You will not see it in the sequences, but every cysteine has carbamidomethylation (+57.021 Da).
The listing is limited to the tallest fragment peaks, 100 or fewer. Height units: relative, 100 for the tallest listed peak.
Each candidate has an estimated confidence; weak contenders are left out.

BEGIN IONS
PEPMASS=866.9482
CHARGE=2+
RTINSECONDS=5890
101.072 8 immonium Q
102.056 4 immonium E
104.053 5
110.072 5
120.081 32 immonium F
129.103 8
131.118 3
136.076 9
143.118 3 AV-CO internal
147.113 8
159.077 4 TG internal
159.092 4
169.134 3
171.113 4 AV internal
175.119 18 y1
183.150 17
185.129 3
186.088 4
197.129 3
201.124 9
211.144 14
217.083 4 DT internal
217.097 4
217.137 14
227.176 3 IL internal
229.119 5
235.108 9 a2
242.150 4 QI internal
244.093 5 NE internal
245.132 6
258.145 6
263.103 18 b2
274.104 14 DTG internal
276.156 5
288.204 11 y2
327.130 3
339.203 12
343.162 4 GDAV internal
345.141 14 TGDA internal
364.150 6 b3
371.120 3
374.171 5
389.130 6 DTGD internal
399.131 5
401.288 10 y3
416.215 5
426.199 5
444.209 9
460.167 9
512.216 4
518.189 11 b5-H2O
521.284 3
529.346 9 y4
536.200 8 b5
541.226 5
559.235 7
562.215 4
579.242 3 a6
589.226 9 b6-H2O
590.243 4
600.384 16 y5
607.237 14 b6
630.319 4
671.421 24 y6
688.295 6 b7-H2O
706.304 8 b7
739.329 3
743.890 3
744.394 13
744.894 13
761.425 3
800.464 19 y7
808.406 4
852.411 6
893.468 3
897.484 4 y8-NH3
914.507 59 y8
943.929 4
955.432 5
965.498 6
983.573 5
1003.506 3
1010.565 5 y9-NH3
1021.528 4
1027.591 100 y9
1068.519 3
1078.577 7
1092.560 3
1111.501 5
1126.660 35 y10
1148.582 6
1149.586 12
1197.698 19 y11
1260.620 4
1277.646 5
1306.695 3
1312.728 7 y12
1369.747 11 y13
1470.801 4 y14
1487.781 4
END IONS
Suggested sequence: FDTGDAVLNEAAQILR (very strong)
Calculated monoisotopic mass: 1731.8792 Da | Precursor error: +1.5 ppm | Intensity explained: 61% | Backbone bonds with an ion: 14 of 15 | Order taken from the database: F1-D2

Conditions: The origin of the sample is Homo sapiens. Sample conditions: material: kidney tissue; method: LC-MS/MS, Q Exactive HF. Fragmentation mode: HCD.